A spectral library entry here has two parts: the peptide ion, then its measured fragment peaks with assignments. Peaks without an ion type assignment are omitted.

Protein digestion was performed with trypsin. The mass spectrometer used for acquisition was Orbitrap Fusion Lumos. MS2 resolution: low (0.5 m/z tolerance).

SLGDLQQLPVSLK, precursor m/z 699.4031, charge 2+
173.17	291	a(2)
201.14	186	b(2)
347.27	175	y(3)
355.20	189	b(4)-H2O
373.20	202	b(4)
458.36	135	a(5)
486.22	174	b(5)
543.39	999	y(5)
614.31	92	b(6)
638.47	120	y(6)-H2O
656.41	601	y(6)
724.43	149	b(7)-H2O
742.38	175	b(7)
767.52	324	y(7)-NH3
784.52	501	y(7)
837.55	91	b(8)-H2O
855.54	124	b(8)
894.62	101	y(8)-H2O
895.57	365	y(8)-NH3
912.63	539	y(8)
1025.63	343	y(9)
1140.77	163	y(10)
1197.76	873	y(11)
How sure: confident, 99%

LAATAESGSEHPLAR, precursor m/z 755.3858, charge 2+
175.12	30	y(1)
185.15	108	b(2)
256.11	96	b(3)
339.16	82	b(4)-H2O
357.20	80	b(4)
400.40	32	a(5)
410.28	72	b(5)-H2O
428.25	52	b(5)
456.31	440	y(4)
477.45	67	y(9)^2
539.27	42	b(6)-H2O
542.02	76	y(10)^2
557.35	33	b(6)
577.52	126	y(11)^2
593.40	267	y(5)
627.76	258	y(12)^2
644.44	35	b(7)
654.50	94	y(13)-H2O^2
663.52	279	y(13)^2
699.13	161	y(14)^2
722.47	101	y(6)
746.56	189	p-H2O^2
770.37	29	b(9)-H2O
809.44	171	y(7)
866.48	522	y(8)
899.46	43	b(10)-H2O
935.52	61	y(9)-H2O
953.52	999	y(9)
1026.58	63	a(11)
1036.58	46	b(11)-H2O
1054.52	196	b(11)
1064.59	103	y(10)-H2O
1082.57	949	y(10)
1135.53	53	y(11)-H2O
1153.61	743	y(11)
1254.65	415	y(12)
1264.72	42	b(13)
1325.71	232	y(13)
1335.79	39	b(14)
1396.80	48	y(14)
How sure: confident, 99%

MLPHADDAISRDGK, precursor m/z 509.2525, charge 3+
204.17	47	y(2)
217.18	205	a(2)
427.98	647	y(12)^3
489.13	106	y(9)^2
524.39	164	y(10)^2
562.33	113	y(5)
592.97	359	y(11)^2
632.50	120	y(12)-H2O^2
641.54	999	y(12)^2
675.40	56	y(6)
697.98	62	y(13)^2
746.51	55	y(7)
780.42	38	b(7)
844.50	44	y(8)-NH3
851.47	37	b(8)
861.54	68	y(8)
976.48	53	y(9)
1047.60	228	y(10)
How sure: confident, 99%

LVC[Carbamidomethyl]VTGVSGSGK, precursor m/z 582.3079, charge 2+
185.16	197	a(2)
213.14	92	b(2)
348.19	31	y(4)
373.25	162	b(3)
435.21	136	y(5)
467.45	91	y(10)-H2O^2
472.35	22	b(4)
476.36	146	y(10)^2
517.26	34	y(6)-NH3
526.02	30	y(11)^2
534.33	44	y(6)
535.52	17	y(6) M+1
591.37	243	y(7)
674.42	25	y(8)-H2O
692.41	728	y(8)
773.47	34	y(9)-H2O
791.46	376	y(9)
933.51	108	y(10)-H2O
951.50	999	y(10)
1050.61	55	y(11)
How sure: confident, 99%